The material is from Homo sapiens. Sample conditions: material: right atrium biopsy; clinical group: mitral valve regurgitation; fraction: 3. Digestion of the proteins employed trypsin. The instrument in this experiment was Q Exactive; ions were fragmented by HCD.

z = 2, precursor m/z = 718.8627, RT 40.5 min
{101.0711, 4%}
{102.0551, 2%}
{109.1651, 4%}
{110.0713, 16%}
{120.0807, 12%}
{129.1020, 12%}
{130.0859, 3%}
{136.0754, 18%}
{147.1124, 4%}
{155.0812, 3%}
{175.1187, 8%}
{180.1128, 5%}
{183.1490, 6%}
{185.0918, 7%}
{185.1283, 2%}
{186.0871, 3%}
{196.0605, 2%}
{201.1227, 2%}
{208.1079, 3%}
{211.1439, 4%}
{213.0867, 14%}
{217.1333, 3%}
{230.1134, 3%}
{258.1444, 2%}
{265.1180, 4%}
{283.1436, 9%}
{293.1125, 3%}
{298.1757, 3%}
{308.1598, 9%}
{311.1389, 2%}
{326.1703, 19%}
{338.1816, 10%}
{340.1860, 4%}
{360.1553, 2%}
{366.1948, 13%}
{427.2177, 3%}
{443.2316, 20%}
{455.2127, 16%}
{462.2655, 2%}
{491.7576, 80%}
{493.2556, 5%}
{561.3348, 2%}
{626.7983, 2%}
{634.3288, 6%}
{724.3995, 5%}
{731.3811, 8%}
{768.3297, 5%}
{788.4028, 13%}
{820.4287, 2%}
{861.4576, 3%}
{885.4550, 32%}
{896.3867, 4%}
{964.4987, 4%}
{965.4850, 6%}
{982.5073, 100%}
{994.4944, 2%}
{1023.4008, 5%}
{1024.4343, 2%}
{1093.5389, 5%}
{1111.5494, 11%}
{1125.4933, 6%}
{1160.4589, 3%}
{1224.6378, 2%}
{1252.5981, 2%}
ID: DPIEPPGPPTNFR - 99%
Modified residues: none; Formula: C65H97N17O20; Theoretical neutral mass: 1435.7096 Da; Error: +0.9 ppm; Matched intensity: 71%; Source protein: Titin (TTN, Q8WZ42); Residues: 19419-19431; Taxon: Homo sapiens; Observed mass: 1435.711 Da
Peak labels: 102.0551 = imm E; 120.0807 = imm F; 155.0812 = internal-PG; 175.1187 = y1; 183.1490 = internal-PI-CO; 185.0918 = a2; 211.1439 = internal-PI; 213.0867 = b2; 298.1757 = a3; 308.1598 = b3-H2O; 326.1703 = b3; 340.1860 = internal-PIE; 366.1948 = y6++; 427.2177 = a4; 443.2316 = y8++; 455.2127 = b4; 491.7576 = y9++; 634.3288 = y5; 731.3811 = y6; 788.4028 = y7; 885.4550 = y8; 964.4987 = y9-H2O; 965.4850 = y9-NH3; 982.5073 = y9; 1093.5389 = y10-H2O; 1111.5494 = y10; 1224.6378 = y11